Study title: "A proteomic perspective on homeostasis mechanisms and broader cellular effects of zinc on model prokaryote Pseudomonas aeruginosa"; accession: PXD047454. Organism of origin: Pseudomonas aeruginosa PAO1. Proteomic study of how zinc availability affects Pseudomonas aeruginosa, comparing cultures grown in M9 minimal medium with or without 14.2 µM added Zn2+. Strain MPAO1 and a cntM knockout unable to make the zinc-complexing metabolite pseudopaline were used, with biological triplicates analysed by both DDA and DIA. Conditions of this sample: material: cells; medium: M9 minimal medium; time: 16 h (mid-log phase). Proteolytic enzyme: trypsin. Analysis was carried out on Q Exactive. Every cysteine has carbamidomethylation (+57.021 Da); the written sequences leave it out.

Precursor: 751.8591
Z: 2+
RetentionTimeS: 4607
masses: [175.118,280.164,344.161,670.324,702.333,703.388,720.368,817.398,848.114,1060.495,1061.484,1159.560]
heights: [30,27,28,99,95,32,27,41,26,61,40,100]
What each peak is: 175.118 y1 +R, 817.398 y7, 1060.495 y9 +NE, 1159.560 y10 +V, 702.333 y12^2 +PM[+15.9949], 344.161 b3 +VPM[+15.9949], 670.324 y12-CH4SO^2, 280.164 b3-CH4SO
Peptide matches:
#1 VPM[+15.9949]VNEDSPITER (probable, 90%)
Modifications: oxidation on M3
Calculated mass: 1501.7083 Da
Share of listed intensity explained: 79%
Species: Pseudomonas aeruginosa
Order not shown by the fragments: P2-M3, N5-E6, D7-E12